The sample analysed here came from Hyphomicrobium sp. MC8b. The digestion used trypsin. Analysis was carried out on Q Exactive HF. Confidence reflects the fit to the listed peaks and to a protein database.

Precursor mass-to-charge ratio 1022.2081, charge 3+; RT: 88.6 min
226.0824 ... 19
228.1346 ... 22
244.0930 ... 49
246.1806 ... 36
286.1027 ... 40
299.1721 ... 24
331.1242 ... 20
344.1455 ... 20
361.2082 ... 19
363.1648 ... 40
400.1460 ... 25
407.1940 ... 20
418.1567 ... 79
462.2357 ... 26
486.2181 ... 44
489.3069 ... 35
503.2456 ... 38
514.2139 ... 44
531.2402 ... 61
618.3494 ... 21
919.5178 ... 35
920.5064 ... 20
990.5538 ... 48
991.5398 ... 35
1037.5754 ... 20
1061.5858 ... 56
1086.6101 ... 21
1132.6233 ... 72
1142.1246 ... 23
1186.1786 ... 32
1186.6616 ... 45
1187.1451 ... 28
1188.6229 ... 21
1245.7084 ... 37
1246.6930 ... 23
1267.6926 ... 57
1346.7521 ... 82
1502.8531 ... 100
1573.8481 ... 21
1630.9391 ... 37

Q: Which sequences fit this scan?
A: {"SSENIYAQVIDDVKGVTLAAASTLEKDVK": 0.99}

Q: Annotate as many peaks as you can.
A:
1502.8531 y15
1346.7521 y13
418.1567 b4
1132.6233 y11
531.2402 b5
1267.6926 y24++
1061.5858 y10
244.0930 int EN
990.5538 y9
514.2139 b5-NH3
286.1027 b3-H2O
363.1648 int YAQ
503.2456 a5
1245.7084 y12
1630.9391 y16
246.1806 y2
919.5178 y8
489.3069 y4
1186.1786 y23++
462.2357 int NIYA
400.1460 b4-H2O
299.1721 int AQV
1142.1246 y22-NH3++
228.1346 int NI
618.3494 y5
1086.6101 y21++
344.1455 int IDD
331.1242 int SEN
226.0824 int EN-H2O
361.2082 y3